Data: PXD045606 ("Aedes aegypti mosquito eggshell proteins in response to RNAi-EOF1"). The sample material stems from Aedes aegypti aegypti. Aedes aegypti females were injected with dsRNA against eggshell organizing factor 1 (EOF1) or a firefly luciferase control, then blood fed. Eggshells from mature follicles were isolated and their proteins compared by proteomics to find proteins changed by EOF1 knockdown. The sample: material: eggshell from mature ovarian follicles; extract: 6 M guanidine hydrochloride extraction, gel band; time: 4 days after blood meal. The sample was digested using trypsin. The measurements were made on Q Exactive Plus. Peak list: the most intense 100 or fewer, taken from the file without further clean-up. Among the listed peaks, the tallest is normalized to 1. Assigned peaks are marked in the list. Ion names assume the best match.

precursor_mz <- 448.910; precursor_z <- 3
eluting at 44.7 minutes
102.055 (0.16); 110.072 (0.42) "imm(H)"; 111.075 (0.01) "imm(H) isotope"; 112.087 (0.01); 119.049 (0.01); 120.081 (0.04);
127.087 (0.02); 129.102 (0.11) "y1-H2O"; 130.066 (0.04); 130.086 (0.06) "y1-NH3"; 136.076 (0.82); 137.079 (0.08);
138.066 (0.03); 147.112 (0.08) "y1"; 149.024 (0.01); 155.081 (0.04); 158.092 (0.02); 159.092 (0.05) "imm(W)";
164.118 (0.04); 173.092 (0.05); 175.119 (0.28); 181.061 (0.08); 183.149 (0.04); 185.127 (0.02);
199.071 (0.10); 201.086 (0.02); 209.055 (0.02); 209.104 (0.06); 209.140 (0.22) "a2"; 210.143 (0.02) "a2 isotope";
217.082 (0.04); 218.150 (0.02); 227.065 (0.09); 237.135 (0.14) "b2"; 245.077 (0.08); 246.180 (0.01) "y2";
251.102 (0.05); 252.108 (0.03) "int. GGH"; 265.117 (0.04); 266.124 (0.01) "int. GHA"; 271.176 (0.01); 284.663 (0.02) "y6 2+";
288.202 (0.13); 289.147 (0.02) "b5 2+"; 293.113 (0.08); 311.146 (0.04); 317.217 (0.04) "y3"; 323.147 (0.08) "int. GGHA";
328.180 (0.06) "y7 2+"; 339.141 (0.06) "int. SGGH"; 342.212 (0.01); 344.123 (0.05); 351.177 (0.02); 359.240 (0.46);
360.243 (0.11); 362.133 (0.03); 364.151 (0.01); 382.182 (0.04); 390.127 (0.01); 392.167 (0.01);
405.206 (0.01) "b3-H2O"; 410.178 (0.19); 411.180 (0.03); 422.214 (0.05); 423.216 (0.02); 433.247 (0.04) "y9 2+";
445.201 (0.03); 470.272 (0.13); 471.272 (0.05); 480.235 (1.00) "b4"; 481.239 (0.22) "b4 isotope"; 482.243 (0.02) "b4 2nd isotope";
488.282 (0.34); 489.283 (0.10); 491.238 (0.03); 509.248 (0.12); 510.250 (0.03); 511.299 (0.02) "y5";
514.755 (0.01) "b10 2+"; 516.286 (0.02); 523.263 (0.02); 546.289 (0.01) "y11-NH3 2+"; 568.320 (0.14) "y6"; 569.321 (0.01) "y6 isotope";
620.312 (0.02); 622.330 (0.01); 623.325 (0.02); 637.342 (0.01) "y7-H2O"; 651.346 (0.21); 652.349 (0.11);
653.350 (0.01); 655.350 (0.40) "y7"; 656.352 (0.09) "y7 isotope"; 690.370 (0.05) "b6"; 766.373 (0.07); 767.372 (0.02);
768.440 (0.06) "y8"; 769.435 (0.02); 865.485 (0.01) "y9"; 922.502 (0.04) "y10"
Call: HVWGPLSGGHAVK (confidence 99%)
Explained intensity: 42%
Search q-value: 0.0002
Observed mass: 1343.708 Da
Order taken from the database: H1-V2, G9-H10